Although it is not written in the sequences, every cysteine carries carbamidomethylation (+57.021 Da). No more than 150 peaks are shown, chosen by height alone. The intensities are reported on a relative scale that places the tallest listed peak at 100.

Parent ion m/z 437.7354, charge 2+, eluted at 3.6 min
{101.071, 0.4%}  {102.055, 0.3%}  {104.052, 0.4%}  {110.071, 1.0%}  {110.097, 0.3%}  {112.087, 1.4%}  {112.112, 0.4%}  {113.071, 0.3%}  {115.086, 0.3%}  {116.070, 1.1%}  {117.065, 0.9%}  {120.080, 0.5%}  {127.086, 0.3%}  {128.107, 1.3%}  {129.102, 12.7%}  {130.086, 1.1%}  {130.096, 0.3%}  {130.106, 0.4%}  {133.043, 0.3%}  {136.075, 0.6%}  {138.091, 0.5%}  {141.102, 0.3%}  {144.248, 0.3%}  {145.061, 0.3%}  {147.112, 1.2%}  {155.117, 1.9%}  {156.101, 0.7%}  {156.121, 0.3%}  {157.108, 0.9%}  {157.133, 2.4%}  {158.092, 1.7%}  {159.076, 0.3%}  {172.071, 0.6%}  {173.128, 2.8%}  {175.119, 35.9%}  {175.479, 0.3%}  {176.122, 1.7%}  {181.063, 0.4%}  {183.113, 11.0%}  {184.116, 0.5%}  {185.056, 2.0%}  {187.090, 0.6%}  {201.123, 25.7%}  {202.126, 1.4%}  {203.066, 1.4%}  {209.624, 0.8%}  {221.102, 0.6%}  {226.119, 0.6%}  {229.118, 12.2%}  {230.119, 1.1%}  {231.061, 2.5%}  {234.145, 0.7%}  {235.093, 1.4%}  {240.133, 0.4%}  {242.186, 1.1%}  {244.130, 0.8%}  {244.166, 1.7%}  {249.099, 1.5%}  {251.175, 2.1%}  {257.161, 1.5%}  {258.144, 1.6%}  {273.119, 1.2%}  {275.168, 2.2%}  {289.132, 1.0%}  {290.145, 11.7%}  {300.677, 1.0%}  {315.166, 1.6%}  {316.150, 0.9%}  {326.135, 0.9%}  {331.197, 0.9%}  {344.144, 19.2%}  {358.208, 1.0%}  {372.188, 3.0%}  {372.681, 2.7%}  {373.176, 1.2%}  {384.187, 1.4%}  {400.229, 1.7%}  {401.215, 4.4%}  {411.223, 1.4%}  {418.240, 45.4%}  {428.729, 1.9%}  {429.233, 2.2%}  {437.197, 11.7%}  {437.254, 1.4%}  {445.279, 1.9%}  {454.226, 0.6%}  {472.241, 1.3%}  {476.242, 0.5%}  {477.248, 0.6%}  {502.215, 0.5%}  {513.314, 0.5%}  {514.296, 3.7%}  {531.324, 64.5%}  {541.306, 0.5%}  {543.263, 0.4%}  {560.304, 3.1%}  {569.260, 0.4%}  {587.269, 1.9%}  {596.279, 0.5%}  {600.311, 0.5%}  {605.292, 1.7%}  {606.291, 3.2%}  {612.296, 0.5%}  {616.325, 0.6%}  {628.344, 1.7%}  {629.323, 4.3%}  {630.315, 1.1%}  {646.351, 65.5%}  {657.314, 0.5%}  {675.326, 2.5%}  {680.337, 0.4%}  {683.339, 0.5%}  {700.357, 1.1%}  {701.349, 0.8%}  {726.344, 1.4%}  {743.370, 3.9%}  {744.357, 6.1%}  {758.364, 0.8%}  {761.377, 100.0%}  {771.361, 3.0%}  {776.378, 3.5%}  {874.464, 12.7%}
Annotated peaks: y(1)+ +R (175.119) | y(2)+ +D (290.145) | y(3)+ +K (418.240) | y(4)+ +I (531.324) | y(5)+ +D (646.351) | y(6)+ +D (761.377) | b(2)+ +LD (229.118) | b(3)+ +D (344.144) | y(1)-H2O+ (157.108) | y(1)-NH3+ (158.092) | y(2)-NH3+ (273.119) | y(3)-H2O+ (400.229) | y(3)-NH3+ (401.215) | y(4)-H2O+ (513.314) | y(4)-NH3+ (514.296) | y(4)-H2O++ (257.161) | y(5)-H2O+ (628.344) | y(5)-NH3+ (629.323) | y(5)-NH3++ (315.166) | y(6)-H2O+ (743.370) | y(6)-NH3+ (744.357) | y(6)-H2O++ (372.188) | y(6)-NH3++ (372.681) | b(3)-H2O+ (326.135) | a(2)+ (201.123) | a(3)+ (316.150) | p-H2O++ (428.729) | p+ (874.464) | internal DD-CO (203.066) | internal DD (231.061) | internal IK (242.186) | internal KD (244.130) | internal DDIK (472.241) | immonium R-NH3 (112.087) | y(1)+ isotope (176.122) | a(2)+ isotope (202.126) | b(2)+ isotope (230.119)
Putative IDs:
1. LDDIKDR - almost certain, 99%
Modifications: none; Calculated mass: 873.4556 Da

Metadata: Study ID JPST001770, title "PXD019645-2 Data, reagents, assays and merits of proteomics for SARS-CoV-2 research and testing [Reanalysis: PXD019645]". Proteins were subjected to digestion with trypsin. Instrument for these spectra: Orbitrap Fusion Lumos.